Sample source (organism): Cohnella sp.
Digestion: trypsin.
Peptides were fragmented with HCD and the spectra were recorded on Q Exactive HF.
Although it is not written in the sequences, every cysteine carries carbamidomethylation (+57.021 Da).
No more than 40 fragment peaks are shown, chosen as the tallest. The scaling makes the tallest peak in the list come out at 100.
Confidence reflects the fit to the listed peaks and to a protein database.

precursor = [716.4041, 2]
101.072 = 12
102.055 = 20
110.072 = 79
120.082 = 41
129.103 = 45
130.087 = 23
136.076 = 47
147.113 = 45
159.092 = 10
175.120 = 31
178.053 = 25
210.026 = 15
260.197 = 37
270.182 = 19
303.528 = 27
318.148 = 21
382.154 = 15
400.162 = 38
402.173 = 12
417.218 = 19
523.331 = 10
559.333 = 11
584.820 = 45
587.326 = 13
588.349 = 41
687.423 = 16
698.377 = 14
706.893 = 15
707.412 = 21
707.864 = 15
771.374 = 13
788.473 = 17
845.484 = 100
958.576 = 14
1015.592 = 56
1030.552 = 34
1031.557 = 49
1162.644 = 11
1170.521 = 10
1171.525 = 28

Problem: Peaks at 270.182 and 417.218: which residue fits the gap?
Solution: The observed gap, 147.036, agrees with the residue mass of methionine (M) with oxidation, 147.035.

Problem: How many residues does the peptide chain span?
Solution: Length: 15 residues.

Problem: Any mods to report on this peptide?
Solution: Yes; oxidation on M4.

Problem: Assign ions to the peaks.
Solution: 175.120 y1, 588.349 y6, 687.423 y7, 788.473 y8, 845.484 y9, 958.576 y10, 1015.592 y11, 1162.644 y12, 270.182 b3, 417.218 b4, 587.326 b6, 129.103 a2, 559.333 a6, 318.148 int(GLM[Oxidation])

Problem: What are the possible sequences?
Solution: VGLM[Oxidation]GLGTVGTGVVR
Probability: 99%
Lower-ranked matches: n/a

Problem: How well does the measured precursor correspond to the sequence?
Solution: We calculate m/z 716.4030, so the error is +1.5 ppm.

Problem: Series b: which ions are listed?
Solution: b3, b4 and b6.

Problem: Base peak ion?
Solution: The peak at m/z 845.484 is y9: the last 9 residues (GTVGTGVVR), charge 1+.